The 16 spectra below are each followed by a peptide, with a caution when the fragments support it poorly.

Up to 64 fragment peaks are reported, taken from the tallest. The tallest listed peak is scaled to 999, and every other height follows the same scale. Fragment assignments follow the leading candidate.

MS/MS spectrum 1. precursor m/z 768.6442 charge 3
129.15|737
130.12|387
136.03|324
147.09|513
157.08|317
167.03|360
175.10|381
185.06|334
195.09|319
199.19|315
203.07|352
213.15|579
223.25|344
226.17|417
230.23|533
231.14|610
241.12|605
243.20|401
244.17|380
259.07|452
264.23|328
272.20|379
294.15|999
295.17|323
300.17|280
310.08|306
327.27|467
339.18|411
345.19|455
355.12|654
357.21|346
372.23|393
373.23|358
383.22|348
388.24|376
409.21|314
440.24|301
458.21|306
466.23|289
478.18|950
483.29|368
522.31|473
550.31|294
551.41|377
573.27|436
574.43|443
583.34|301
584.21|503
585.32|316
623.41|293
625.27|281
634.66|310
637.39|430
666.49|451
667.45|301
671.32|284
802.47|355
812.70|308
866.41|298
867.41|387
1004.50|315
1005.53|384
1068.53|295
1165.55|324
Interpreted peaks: 129.15: y1-H2O, 147.09: y1, 231.14: a2, 241.12: b2-H2O, 259.07: b2, 294.15: y2, 345.19: a3, 409.21: y3, 522.31: y4, 583.34: y10²⁺, 625.27: y11-H3PO4²⁺, 637.39: y5, 866.41: y7, 1068.53: y9, 1165.55: y10
Possible identities:
#1 EENQTGPTTT[Phospho]PSDTQDLDM[Oxidation]K (tentative)
#2 EENQTGPT[Phospho]TTPSDTQDLDM[Oxidation]K (doubtful)
#3 EENQTGPTT[Phospho]TPSDTQDLDM[Oxidation]K (doubtful)

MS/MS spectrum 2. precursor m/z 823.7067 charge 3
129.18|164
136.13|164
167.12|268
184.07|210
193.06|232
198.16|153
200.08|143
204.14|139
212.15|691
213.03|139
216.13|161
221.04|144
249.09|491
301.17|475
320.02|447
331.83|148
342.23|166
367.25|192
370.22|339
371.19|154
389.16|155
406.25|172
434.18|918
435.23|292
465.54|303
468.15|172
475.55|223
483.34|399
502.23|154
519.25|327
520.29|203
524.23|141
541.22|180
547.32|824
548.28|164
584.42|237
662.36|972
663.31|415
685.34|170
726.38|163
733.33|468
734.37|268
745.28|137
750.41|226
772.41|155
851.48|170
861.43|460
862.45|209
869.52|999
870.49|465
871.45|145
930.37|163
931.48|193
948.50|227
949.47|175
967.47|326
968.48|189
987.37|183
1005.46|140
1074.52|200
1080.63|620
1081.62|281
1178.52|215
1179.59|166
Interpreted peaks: 129.18: y1-H2O, 204.14: y2, 221.04: a2, 249.09: b2, 301.17: y3, 320.02: b3, 331.83: b6²⁺, 367.25: b7²⁺, 370.22: y4-H3PO4, 406.25: a4, 434.18: b4, 435.23: b4 13C, 468.15: y4, 483.34: y5-H3PO4, 519.25: a5, 547.32: b5, 548.28: b5 13C, 584.42: y6-H3PO4, 662.36: b6, 663.31: b6 13C, 685.34: y7-H3PO4, 733.33: b7, 734.37: b7 13C, 772.41: y8-H3PO4, 861.43: b8, 862.45: b8 13C, 930.37: b9-H2O, 931.48: b9-NH3, 948.50: b9, 967.47: y9, 968.48: y9 13C, 987.37: b10-H2O, 1005.46: b10, 1074.52: b11-H2O, 1080.63: y11-H3PO4, 1178.52: y11
Possible identities:
#1 [Dehydrated]-EHANIDAQSGSQAPNPSTTIS[Phospho]PGK (confident)

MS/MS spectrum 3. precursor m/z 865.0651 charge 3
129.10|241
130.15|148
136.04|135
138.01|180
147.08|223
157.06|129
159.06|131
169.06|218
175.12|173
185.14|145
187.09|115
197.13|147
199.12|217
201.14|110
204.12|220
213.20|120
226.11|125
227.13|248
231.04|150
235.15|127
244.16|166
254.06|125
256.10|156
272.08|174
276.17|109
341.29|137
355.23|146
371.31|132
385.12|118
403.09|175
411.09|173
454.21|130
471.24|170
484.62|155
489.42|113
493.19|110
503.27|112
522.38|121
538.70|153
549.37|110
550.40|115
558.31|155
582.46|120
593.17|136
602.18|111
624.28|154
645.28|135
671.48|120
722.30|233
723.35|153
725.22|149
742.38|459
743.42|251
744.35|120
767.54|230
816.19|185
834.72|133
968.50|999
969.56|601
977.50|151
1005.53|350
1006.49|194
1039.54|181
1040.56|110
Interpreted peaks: 157.06: b3-H3PO4²⁺ or y1-H2O, 175.12: y1, 226.11: b2-H2O, 227.13: b2-NH3, 244.16: b2, 411.09: b3, 471.24: y5, 558.31: y6, 624.28: b6-H3PO4, 645.28: y7, 722.30: b6, 742.38: y8, 743.42: y8 13C, 968.50: y10, 969.56: y10 13C, 977.50: a9, 1005.53: b9, 1006.49: b9 13C, 1039.54: y11, 1040.56: y11 13C
Possible identities:
#1 SRS[Phospho]PVDSPVPASM[Oxidation]FAPEPSSPGAAR (fairly confident)
#2 S[Phospho]RSPVDSPVPASM[Oxidation]FAPEPSSPGAAR (doubtful)

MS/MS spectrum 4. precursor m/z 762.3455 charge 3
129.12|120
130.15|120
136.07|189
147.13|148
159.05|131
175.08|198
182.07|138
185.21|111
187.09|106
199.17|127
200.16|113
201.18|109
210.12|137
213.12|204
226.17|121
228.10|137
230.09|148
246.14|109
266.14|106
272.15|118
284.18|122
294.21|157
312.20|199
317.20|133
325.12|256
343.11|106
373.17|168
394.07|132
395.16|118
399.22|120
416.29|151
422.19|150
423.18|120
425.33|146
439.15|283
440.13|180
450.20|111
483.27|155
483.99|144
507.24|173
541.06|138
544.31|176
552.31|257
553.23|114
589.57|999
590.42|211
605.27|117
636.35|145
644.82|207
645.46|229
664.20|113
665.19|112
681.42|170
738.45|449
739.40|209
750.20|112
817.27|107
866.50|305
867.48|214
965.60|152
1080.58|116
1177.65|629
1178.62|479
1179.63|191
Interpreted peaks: 175.08: y1, 182.07: b2-NH3, 199.17: b2, 246.14: y2, 284.18: a3, 294.21: b3-H2O, 312.20: b3, 317.20: y3, 399.22: b4, 416.29: y4, 483.27: y9²⁺, 541.06: y10²⁺, 544.31: y5, 589.57: y11²⁺, 681.42: y6, 738.45: y7, 739.40: y7 13C, 866.50: y8, 867.48: y8 13C, 965.60: y9, 1080.58: y10, 1177.65: y11, 1178.62: y11 13C
Possible identities:
#1 [Ammonia-loss]-QSLSS[Phospho]ADNLEPDVQGHQVAAR (fairly confident)
#2 [Ammonia-loss]-QSLS[Phospho]SADNLEPDVQGHQVAAR (doubtful)

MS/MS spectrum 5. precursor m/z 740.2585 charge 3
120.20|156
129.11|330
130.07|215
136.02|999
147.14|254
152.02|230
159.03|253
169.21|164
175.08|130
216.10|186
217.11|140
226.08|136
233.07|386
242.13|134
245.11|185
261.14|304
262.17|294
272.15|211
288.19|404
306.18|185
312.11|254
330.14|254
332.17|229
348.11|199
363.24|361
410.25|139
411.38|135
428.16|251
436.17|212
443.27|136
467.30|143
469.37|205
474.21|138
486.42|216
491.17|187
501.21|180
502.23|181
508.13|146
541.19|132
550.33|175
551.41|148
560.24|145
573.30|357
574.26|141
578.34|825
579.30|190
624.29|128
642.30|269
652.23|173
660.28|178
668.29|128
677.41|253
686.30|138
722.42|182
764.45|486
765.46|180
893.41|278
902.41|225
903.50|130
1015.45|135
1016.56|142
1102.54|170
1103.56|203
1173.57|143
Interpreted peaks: 129.11: y1-H2O, 147.14: y1, 233.07: a2, 245.11: y2-NH3, 261.14: b2, 262.17: y2, 332.17: b3, 363.24: y3, 474.21: y4-NH3, 491.17: y4, 550.33: b10-H3PO4²⁺, 560.24: y10-H2O²⁺ or y5-H2O, 578.34: y5, 579.30: y5 13C, 677.41: y6, 764.45: y7, 765.46: y7 13C, 893.41: y8
Possible identities:
#1 M[Oxidation]LAES[Phospho]DDS[Phospho]GDEESVSQTDK (confident)

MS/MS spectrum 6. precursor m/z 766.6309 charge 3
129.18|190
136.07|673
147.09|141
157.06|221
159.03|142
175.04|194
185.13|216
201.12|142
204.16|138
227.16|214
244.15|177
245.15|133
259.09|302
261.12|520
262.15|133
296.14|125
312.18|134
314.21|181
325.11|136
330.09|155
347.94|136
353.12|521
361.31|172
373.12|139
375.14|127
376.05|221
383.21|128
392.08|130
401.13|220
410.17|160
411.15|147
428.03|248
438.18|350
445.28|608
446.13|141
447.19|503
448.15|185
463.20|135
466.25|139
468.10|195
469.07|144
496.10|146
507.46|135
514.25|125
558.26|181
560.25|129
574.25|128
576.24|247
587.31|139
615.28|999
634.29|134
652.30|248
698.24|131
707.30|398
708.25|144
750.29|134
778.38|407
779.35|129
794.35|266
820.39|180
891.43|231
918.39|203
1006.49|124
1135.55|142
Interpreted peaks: 147.09: y1, 157.06: a2, 159.03: Imm-W, 185.13: b2, 204.16: y2, 244.15: y3-NH3, 261.12: y3, 296.14: b3-H2O, 314.21: b3, 373.12: a4, 401.13: b4, 447.19: y4, 448.15: y4 13C, 514.25: b5, 558.26: y5-H2O, 576.24: y5, 707.30: y6, 708.25: y6 13C, 750.29: b7-H3PO4, 778.38: y7, 779.35: y7 13C, 891.43: y8, 918.39: b9-H3PO4, 1006.49: y9, 1135.55: y10
Possible identities:
#1 SPESLS[Phospho]S[Phospho]PAM[Oxidation]EDLAMEWGGK (fairly confident)
#2 SPES[Phospho]LSS[Phospho]PAM[Oxidation]EDLAMEWGGK (doubtful)

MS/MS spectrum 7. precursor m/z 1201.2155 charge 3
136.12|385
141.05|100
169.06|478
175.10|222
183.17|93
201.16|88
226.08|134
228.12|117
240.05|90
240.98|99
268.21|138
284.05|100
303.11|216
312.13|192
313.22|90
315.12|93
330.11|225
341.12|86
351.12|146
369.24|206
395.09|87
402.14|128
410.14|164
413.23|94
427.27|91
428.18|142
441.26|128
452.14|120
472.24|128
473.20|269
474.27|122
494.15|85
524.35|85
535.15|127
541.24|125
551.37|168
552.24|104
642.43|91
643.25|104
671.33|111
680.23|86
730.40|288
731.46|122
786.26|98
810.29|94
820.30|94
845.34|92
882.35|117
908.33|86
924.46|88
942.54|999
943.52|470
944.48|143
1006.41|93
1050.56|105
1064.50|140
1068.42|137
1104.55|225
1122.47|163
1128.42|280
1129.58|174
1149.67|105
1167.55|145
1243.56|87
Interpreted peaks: nothing assigned
Possible identities: unassigned

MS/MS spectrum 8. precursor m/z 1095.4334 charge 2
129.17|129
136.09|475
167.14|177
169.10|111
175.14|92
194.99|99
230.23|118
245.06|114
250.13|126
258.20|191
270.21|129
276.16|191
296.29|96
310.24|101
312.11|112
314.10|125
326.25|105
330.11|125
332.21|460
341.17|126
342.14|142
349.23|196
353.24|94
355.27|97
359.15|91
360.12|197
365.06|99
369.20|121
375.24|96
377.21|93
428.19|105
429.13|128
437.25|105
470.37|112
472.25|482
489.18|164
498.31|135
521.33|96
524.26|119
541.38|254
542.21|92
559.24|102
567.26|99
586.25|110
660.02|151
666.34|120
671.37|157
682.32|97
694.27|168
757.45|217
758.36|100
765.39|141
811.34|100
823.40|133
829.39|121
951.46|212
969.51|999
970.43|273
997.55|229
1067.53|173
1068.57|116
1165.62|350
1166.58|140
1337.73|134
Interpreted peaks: 129.17: y1-H2O, 258.20: y2-H2O, 276.16: y2, 341.17: b4-H3PO4, 375.24: y3, 472.25: y4, 541.38: y5-H2O, 542.21: y5-H2O 13C, 559.24: y5, 671.37: y6-NH3, 757.45: y7-H3PO4, 758.36: y7-H3PO4 13C, 829.39: b8-H3PO4, 969.51: y9-H3PO4, 970.43: y8, 1067.53: y9, 1165.62: y11-H3PO4, 1166.58: y10
Possible identities:
#1 ASLS[Phospho]PM[Oxidation]DEPVPDS[Phospho]ESPVEK (tentative)
#2 ASLS[Phospho]PM[Oxidation]DEPVPDSES[Phospho]PVEK (doubtful)
#3 AS[Phospho]LSPM[Oxidation]DEPVPDS[Phospho]ESPVEK (doubtful)
#4 AS[Phospho]LSPM[Oxidation]DEPVPDSES[Phospho]PVEK (doubtful)

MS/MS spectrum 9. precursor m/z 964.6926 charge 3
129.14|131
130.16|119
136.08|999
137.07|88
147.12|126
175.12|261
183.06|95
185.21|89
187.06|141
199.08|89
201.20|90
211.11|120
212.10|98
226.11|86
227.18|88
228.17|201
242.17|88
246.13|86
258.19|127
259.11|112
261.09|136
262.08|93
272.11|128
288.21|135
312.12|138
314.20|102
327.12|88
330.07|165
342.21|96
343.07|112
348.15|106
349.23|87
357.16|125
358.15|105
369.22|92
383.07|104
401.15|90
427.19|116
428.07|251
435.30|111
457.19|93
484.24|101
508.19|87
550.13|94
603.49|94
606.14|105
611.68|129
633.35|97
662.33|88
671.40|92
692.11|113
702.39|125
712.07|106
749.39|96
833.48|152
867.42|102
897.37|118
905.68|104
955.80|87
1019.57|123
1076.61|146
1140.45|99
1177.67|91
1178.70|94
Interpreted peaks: nothing assigned
Possible identities: none found

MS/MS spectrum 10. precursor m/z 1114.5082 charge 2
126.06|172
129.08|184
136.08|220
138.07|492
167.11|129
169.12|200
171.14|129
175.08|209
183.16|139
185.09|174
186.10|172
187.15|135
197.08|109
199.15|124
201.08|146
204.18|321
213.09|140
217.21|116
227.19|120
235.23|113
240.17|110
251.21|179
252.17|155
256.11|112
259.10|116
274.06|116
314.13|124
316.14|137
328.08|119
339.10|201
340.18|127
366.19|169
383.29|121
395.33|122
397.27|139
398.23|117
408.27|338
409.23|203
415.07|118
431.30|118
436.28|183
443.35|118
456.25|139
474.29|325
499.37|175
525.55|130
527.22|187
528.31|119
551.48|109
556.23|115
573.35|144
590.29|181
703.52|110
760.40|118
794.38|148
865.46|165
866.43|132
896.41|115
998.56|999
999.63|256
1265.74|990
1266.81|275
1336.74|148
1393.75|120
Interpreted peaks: 171.14: a2, 175.08: y1, 199.15: b2, 256.11: b3, 339.10: b4-H3PO4, 436.28: b5-H3PO4, 456.25: y6-H2O, 474.29: y6, 556.23: y7-NH3 or y13²⁺, 573.35: y7, 590.29: b7-H3PO4, 794.38: b9-H3PO4, 865.46: b10-H3PO4, 896.41: y21²⁺, 998.56: y12, 999.63: y12 13C, 1265.74: y15, 1266.81: y15 13C, 1336.74: y16, 1393.75: y17
Possible identities:
#1 [Gln->pyro-Glu]-QSGT[Phospho]PPGM[Oxidation]GAPGIPGASIVGGAGGR (confident)

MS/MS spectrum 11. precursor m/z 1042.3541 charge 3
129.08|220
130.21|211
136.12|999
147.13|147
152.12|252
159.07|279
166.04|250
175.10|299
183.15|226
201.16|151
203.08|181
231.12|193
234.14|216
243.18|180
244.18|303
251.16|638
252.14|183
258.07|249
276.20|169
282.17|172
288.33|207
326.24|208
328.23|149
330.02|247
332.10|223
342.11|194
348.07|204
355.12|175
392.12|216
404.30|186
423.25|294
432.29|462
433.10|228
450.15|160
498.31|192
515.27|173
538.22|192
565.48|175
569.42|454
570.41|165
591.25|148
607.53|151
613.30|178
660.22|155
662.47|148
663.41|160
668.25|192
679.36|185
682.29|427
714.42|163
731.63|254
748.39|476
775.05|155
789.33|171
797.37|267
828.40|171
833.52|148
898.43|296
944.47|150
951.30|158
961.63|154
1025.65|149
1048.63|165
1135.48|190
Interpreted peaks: 175.10: y1, 183.15: b3²⁺, 251.16: b2, 288.33: y2, 432.29: y4, 569.42: y5, 591.25: b5-NH3, 679.36: b6, 682.29: y6, 797.37: y7, 898.43: y8
Possible identities:
#1 LHNENAEM[Oxidation]DS[Phospho]DSSS[Phospho]S[Phospho]GT[Phospho]ETDLHGSLR (doubtful)
#2 LHNENAEM[Oxidation]DS[Phospho]DSS[Phospho]S[Phospho]SGT[Phospho]ETDLHGSLR (doubtful)
#3 LHNENAEM[Oxidation]DS[Phospho]DS[Phospho]SSS[Phospho]GT[Phospho]ETDLHGSLR (doubtful)
#4 LHNENAEM[Oxidation]DS[Phospho]DSS[Phospho]S[Phospho]S[Phospho]GTETDLHGSLR (doubtful)

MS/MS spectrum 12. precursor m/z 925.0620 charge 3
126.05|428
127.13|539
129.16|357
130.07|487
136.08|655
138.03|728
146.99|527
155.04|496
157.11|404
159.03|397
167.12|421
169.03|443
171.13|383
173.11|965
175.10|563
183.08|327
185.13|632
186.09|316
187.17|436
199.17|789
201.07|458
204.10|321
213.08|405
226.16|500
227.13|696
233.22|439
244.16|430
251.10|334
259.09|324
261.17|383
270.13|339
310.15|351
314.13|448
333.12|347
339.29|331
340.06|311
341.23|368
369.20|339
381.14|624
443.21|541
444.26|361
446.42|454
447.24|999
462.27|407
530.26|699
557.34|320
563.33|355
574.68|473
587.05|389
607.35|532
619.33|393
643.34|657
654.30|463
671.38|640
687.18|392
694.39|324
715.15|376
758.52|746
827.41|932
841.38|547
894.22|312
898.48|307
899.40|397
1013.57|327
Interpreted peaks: nothing assigned
Possible identities: unknown

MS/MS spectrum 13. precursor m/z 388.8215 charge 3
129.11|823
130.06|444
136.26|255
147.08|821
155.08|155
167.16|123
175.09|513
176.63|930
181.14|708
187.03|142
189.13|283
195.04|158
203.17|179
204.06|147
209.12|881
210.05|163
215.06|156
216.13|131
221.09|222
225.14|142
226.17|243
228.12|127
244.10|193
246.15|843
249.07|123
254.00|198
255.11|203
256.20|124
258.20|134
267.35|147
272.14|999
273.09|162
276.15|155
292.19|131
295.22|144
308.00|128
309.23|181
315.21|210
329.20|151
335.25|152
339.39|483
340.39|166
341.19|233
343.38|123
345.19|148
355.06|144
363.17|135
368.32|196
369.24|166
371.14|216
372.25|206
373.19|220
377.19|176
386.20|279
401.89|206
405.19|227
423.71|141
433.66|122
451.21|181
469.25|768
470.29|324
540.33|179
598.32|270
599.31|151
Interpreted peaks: 167.16: b2-H3PO4, 175.09: y1, 267.35: y4²⁺ or y6³⁺, 272.14: y2, 386.20: y3
Possible identities:
#1 S[Phospho]PTHEM[Oxidation]NPR (fairly confident)
#2 SPT[Phospho]HEM[Oxidation]NPR (doubtful)

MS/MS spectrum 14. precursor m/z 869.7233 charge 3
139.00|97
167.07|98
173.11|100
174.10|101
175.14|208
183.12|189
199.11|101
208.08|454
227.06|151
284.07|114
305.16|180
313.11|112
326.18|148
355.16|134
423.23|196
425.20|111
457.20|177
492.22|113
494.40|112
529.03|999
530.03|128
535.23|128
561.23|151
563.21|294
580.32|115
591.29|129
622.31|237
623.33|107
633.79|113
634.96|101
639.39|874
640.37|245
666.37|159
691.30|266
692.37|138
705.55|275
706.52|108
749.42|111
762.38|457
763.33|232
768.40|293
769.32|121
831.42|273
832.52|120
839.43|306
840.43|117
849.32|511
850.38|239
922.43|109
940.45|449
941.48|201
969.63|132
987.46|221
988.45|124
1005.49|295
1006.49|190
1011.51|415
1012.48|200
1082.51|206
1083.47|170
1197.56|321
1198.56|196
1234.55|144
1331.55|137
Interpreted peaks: 175.14: y1, 284.07: b3, 305.16: y2-NH3, 355.16: b4, 425.20: b9²⁺, 535.23: a6, 563.21: b6, 622.31: y5-NH3, 623.33: y5-NH3 13C, 639.39: y5, 640.37: y5 13C, 691.30: b7, 692.37: b7 13C, 762.38: b8, 768.40: y6, 769.32: y6 13C, 831.42: b9-H2O, 832.52: b9-H2O 13C, 839.43: y7, 840.43: y7 13C, 849.32: b9, 850.38: b9 13C, 922.43: y8-H2O, 940.45: y8, 941.48: y8 13C, 1005.49: b11-H3PO4, 1006.49: b11-H3PO4 13C, 1011.51: y9, 1012.48: y9 13C, 1082.51: y10, 1083.47: y10 13C, 1197.56: y11, 1198.56: y11 13C
Possible identities:
#1 [Dehydrated]-ETAAAHQASSS[Phospho]PPIDAATAEPYGFR (leaning)
#2 [Dehydrated]-ETAAAHQASS[Phospho]SPPIDAATAEPYGFR (doubtful)

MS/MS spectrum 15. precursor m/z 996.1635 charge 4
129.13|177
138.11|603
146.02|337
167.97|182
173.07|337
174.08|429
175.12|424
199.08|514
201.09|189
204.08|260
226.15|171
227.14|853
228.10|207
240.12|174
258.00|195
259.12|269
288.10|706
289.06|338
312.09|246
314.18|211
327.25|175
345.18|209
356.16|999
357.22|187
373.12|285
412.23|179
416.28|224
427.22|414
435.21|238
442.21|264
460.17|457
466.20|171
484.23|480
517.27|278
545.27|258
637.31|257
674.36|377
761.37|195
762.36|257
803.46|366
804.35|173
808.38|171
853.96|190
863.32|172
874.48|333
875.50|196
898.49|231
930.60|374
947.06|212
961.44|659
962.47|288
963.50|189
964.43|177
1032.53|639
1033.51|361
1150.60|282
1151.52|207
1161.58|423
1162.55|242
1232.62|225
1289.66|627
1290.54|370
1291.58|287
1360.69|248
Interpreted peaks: nothing assigned
Possible identities: no reliable match

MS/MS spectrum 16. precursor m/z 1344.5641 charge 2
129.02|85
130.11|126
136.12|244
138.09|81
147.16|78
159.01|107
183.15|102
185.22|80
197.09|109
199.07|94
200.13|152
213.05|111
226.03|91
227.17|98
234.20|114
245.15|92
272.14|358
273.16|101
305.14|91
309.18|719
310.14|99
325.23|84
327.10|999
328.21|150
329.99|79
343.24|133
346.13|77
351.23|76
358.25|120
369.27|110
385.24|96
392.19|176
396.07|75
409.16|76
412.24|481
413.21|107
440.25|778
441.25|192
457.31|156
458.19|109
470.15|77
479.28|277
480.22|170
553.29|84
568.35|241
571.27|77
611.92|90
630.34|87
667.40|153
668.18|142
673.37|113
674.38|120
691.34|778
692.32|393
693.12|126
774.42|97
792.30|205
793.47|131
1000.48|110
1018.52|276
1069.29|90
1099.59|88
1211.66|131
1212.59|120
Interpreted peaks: 130.11: y1-NH3, 147.16: y1, 199.07: b2, 234.20: y2, 305.14: y3, 309.18: b3-H2O, 327.10: b3, 392.19: y4, 412.24: a4, 440.25: b4, 441.25: b4 13C, 479.28: y5, 568.35: b5, 667.40: b6, 673.37: y7-H2O, 691.34: y7, 692.32: y7 13C, 774.42: y8-H2O, 792.30: y8, 793.47: y8 13C, 1000.48: y10-H2O, 1018.52: y10
Possible identities:
#1 [Gln->pyro-Glu]-QSQIQVFEDGADTTS[Phospho]PETPDSSASK (leaning)
#2 [Gln->pyro-Glu]-QSQIQVFEDGADTT[Phospho]SPETPDSSASK (doubtful)
#3 [Gln->pyro-Glu]-QSQIQVFEDGADT[Phospho]TSPETPDSSASK (doubtful)

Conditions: Sample species: Mus musculus. The spectra were recorded on Orbitrap Fusion Lumos. Fragments were measured at unit resolution, so match them within 0.5 m/z.